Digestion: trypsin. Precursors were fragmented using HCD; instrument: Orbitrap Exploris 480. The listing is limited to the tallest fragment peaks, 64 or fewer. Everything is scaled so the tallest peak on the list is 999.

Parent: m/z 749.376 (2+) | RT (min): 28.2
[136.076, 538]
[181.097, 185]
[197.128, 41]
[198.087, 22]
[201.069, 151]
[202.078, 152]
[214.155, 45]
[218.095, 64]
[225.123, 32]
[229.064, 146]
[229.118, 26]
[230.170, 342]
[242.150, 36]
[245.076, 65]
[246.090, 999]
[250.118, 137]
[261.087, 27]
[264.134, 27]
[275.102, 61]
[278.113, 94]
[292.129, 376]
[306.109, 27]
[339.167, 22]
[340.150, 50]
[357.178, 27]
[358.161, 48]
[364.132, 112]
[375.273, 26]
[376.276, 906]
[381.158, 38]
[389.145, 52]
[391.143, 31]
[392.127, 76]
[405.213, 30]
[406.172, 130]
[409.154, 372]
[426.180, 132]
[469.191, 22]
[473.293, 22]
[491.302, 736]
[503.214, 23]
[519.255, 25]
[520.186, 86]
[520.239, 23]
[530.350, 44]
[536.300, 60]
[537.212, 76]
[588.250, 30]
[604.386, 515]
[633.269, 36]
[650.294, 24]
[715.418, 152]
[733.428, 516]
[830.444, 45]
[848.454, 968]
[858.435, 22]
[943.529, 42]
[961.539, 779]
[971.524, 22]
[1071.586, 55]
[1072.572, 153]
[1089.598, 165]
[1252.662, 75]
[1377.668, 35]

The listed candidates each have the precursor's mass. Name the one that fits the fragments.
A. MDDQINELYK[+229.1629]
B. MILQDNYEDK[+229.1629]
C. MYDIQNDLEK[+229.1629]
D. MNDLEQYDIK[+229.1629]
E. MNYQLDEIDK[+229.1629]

Choice E (MNYQLDEIDK[+229.1629]). Matched b and y fragment ions: 1 for A, 2 for B, 2 for C, 4 for D and 12 for E.

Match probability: 99%
What each peak is: 376.276 = y1, 491.302 = y2, 604.386 = y3, 733.428 = y4, 848.454 = y5, 961.539 = y6, 1089.598 = y7, 1252.662 = y8, 246.090 = b2, 409.154 = b3, 537.212 = b4, 650.294 = b5, 473.293 = y2-H2O, 715.418 = y4-H2O, 830.444 = y5-H2O, 943.529 = y6-H2O, 1071.586 = y7-H2O, 1072.572 = y7-NH3, 536.300 = y7-H2O++, 229.064 = b2-NH3, 391.143 = b3-H2O, 392.127 = b3-NH3, 520.186 = b4-NH3, 633.269 = b5-NH3, 218.095 = a2, 381.158 = a3, 214.155 = internal-QL-CO, 229.118 = internal-LD, 242.150 = internal-QL, 245.076 = internal-DE, 250.118 = internal-NY-CO, 264.134 = internal-YQ-CO, 278.113 = internal-NY, 292.129 = internal-YQ, 340.150 = internal-LDE-H2O, 357.178 = internal-QLD, 358.161 = internal-LDE, 405.213 = internal-YQL, 406.172 = internal-NYQ, 519.255 = internal-NYQL, 520.239 = internal-YQLD, 136.076 = imm. Y, 230.170 = intact tag